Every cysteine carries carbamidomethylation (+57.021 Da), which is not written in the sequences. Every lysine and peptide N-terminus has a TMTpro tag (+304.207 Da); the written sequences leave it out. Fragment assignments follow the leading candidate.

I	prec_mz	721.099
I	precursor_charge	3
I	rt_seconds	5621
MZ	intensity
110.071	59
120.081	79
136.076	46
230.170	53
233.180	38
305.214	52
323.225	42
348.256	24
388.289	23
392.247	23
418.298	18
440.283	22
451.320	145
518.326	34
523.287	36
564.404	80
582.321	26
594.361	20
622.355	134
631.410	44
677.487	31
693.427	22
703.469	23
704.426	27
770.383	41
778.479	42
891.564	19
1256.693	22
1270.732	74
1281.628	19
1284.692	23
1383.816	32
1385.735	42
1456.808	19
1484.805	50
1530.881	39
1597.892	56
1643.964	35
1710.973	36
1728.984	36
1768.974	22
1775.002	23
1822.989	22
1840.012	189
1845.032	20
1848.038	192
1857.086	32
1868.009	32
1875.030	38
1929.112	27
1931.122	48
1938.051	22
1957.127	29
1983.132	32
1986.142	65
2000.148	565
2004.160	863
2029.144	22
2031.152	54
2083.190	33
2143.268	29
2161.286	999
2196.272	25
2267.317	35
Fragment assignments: imm. F at 120.081; whole tag at 305.214; y_1 at 451.320; b_3 at 518.326; y_2 at 564.404; b_4 at 631.410; y_3 at 677.487; b_5 at 778.479; b_6 at 891.564; a_10 at 1256.693; y_9 at 1270.732; b_10 at 1284.692; y_10 at 1383.816; b_11 at 1385.735; a_12 at 1456.808; b_12 at 1484.805; y_11 at 1530.881; b_13 at 1597.892; y_12 at 1643.964; b_14 at 1710.973; prec at 2161.286
Putative peptide: GGVLFIGANETVLLK + a sodium ion in place of a proton (+21.982 Da) (site open), 0.90
Source protein: Mannose-6-phosphate isomerase (Mpi, Q68FX1); Location: 393-407; Species: Rattus norvegicus; Observed mass: 2160.275 Da

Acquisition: Taxon: Rattus norvegicus. Young adult (8 weeks) and aged (70 weeks) rats received ethanol or water by gavage every other day ten times, then were tested for spatial memory and behavioral flexibility. Hippocampal proteomes and phosphoproteomes were compared between ethanol- and water-treated rats within each age group using TMTpro multiplexing, with one plex per age group fractionated into many runs. Experimental condition: material: hippocampus; time: aged (70 weeks old at start); tmt mix: ethanol gavage and water gavage rats; fraction: 16. The peptides come from proteins digested with trypsin. Acquisition was done on Q Exactive HF.